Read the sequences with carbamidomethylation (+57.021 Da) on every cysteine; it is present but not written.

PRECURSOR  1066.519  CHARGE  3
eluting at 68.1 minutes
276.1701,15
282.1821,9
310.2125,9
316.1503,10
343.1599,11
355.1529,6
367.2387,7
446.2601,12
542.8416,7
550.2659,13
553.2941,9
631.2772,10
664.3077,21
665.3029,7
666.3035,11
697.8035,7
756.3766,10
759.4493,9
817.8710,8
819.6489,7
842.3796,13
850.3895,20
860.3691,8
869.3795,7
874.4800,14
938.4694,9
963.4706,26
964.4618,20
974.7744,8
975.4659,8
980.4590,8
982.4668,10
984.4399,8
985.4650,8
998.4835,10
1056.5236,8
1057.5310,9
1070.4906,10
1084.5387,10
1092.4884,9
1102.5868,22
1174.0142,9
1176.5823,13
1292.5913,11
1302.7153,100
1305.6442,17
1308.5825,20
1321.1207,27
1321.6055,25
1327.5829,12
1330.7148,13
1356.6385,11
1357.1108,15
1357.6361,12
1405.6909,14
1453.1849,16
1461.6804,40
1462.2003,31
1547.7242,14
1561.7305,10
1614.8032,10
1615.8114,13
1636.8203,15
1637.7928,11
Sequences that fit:
  FKPLAGTDEASLDSEPLVENVLWNGNMTK plus a sodium ion in place of a proton (+21.982 Da), site not determined | possible, 40%
  other | possible, 60%
Annotation:
| m/z | ion |
|---|---|
| 276.1701 | b2 |
| 282.1821 | int PLA |
| 310.2125 | int PLV |
| 316.1503 | int SLD |
| 550.2659 | y5 |
| 664.3077 | y6 |
| 850.3895 | y7 |
| 963.4706 | y8 |
| 975.4659 | y17-H2O^2 |
| 1084.5387 | y19^2 |
| 1176.5823 | y10 |
| 1292.5913 | y23^2 |
| 1321.1207 | y24^2 |
| 1327.5829 | y11 |
| 1356.6385 | y25^2 |
| 1453.1849 | y27-NH3^2 |
| 1461.6804 | y27^2 |
| 1561.7305 | b15 |
| 1636.8203 | y14 |

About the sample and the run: organism=Arabidopsis thaliana. The protease here was trypsin. Fragmentation was carried out by HCD, with Q Exactive as the instrument.